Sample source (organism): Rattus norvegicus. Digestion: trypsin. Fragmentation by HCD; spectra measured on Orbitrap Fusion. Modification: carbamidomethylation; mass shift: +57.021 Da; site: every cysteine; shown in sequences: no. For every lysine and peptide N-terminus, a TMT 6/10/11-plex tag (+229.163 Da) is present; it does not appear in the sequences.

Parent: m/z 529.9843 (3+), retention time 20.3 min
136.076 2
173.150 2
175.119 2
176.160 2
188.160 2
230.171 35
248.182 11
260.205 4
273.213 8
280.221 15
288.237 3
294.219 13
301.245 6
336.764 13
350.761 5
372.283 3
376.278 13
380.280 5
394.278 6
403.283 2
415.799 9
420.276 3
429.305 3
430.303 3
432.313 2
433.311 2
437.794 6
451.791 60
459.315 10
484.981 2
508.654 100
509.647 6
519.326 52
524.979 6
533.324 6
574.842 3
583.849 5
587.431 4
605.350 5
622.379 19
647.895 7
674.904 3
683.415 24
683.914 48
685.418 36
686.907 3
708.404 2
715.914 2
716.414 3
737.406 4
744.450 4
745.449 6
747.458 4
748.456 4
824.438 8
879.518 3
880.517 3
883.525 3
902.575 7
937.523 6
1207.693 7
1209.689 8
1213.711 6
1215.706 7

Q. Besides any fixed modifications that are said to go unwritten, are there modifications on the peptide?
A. Yep: oxidation on M6.

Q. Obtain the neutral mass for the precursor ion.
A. 1586.931 Da, obtained as 3 × (m/z − 1.00728).

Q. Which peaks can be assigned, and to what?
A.
376.28	y1
587.43	b1
294.22	b1^2
350.76	b2^2
394.28	b3^2
902.58	b4
451.79	b4^2
533.32	b5^2
459.32	y2-64
622.38	y3-64
737.41	y4-64
824.44	y5-64
937.52	y6-64
508.65	precursor-64^3
136.08	immonium Y
230.17	tag ion

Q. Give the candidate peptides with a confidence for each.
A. KISDYM[Oxidation]K
Conf.: 99%
Next best: none